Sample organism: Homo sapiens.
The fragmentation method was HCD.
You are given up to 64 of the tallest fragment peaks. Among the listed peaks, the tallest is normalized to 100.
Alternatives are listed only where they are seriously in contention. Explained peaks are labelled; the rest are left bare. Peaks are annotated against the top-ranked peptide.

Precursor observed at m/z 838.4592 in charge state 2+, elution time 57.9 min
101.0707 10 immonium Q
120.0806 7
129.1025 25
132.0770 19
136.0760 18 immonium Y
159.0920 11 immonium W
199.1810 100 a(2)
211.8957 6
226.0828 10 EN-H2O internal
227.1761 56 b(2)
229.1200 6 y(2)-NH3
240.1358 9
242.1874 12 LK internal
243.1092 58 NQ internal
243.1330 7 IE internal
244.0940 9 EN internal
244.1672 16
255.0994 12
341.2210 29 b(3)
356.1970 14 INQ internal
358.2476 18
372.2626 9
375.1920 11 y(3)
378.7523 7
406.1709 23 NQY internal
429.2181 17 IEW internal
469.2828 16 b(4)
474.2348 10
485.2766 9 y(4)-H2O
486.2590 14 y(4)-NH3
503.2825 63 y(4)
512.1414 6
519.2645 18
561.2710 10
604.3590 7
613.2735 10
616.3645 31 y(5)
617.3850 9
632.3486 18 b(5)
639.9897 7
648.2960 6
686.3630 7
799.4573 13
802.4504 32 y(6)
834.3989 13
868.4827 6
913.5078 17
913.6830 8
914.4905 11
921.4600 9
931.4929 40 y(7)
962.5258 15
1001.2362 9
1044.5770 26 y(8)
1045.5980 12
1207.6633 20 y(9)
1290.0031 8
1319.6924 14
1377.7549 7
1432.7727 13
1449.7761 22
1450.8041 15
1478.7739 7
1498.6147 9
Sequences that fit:
1) LINQYIEWLKENL (0.99)
Modified residues: none
Elemental formula: C79H122N18O22
Calculated mass: 1674.8981 Da
Precursor mass error: +3.4 ppm
Bonds covered: 9 of 12
Source protein: Arylacetamide deacetylase (AADAC, P22760)
Organism: Homo sapiens
Order not shown by the fragments: E11-L13